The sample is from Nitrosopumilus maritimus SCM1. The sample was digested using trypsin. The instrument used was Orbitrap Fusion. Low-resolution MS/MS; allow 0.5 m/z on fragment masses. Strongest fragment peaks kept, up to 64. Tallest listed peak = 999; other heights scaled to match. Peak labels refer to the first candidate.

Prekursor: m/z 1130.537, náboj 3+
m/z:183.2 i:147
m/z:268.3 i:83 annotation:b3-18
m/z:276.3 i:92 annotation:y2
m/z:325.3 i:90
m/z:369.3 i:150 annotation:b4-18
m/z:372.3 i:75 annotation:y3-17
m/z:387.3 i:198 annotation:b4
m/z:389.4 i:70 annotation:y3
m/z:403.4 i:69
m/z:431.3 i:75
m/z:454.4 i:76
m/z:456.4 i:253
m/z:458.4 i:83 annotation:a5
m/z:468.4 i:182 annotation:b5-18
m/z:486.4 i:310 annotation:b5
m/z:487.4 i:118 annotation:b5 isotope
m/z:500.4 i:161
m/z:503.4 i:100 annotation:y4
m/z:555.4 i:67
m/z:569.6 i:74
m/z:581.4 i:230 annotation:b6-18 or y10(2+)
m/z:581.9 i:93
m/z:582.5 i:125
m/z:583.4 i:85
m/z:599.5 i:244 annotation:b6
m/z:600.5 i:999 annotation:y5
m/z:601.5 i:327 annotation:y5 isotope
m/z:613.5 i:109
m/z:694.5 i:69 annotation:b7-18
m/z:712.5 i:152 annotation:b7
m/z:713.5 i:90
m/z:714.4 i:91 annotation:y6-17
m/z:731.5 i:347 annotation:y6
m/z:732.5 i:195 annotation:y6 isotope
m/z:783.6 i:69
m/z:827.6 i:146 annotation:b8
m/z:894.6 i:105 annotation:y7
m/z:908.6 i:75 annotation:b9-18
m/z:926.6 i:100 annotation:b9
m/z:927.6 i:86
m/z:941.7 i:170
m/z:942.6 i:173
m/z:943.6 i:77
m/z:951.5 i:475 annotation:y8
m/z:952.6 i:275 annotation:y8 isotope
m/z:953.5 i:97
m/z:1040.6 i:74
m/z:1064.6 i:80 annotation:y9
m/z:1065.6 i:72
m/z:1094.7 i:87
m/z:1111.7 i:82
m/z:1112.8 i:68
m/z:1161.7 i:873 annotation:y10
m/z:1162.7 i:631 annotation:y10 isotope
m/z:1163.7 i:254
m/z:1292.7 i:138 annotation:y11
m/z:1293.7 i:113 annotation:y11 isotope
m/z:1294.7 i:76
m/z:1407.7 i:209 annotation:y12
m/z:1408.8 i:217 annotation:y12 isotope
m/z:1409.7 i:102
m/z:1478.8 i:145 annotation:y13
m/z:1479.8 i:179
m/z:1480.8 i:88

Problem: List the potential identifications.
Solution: VADTVILDVNNEEDQAGQADMPIGYMPNLEK
Confidence: high, 99%

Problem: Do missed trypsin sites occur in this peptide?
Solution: None present.

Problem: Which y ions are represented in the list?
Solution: y2, y3, y4, y5, y6, y7, y8, y9, y10, y11, y12 and y13.

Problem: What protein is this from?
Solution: Exosome complex component Rrp41 (rrp41, A9A5C9), residues 167 to 197.